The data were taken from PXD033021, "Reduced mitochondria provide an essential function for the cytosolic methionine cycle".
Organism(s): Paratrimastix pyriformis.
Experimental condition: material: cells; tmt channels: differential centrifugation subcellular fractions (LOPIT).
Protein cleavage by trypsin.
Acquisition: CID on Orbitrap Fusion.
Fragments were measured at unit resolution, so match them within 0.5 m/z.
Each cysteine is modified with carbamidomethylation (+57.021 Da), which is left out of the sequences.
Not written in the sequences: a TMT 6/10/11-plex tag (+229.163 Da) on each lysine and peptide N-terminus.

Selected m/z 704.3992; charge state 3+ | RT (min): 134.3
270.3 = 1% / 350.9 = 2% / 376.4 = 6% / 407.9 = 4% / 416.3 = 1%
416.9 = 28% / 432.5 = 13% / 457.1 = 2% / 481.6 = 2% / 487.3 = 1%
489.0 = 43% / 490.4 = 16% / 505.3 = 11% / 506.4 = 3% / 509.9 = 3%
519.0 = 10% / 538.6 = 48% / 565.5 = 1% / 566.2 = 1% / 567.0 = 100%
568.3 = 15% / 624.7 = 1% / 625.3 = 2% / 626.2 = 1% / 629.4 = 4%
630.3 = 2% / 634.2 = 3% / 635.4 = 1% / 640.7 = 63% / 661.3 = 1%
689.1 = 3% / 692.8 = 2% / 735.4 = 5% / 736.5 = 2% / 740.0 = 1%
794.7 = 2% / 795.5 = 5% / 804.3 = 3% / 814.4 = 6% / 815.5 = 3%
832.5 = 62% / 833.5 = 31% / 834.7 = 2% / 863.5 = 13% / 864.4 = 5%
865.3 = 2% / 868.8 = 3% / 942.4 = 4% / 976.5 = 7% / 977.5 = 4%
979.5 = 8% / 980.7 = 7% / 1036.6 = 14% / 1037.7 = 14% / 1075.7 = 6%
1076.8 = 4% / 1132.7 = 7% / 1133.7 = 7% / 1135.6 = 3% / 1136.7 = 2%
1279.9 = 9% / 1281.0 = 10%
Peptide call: LSGAAAYIVGFPTEEK (0.99)
Monoisotopic mass: 2110.1716 Da
Precursor mass error: +2.0 ppm
Bonds covered: 9 of 15
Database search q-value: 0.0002
Observed mass: 2110.176 Da
Stretches of unproven order: L1-A5, A6-Y7, E15-K16
Matched peaks: y2 at 505.3 | y3 at 634.2 | y4 at 735.4 | y5 at 832.5 | y5^2+ at 416.9 | y6 at 979.5 | y6^2+ at 490.4 | y7 at 1036.6 | y7^2+ at 519.0 | y8 at 1135.6 | y8^2+ at 568.3 | b5 at 629.4 | b7 at 863.5 | b7^2+ at 432.5 | b8 at 976.5 | b8^2+ at 489.0 | b9 at 1075.7 | b9^2+ at 538.6 | b10 at 1132.7 | b10^2+ at 567.0 | b11 at 1279.9 | b11^2+ at 640.7 | b12^2+ at 689.1 | y5-H2O at 814.4 | y2 isotope at 506.4 | b5 isotope at 630.3 | y3 isotope at 635.4 | y4 isotope at 736.5 | y5 isotope at 833.5 | b7 isotope at 864.4 | b8 isotope at 977.5 | b9 isotope at 1076.8 | y8 isotope at 1136.7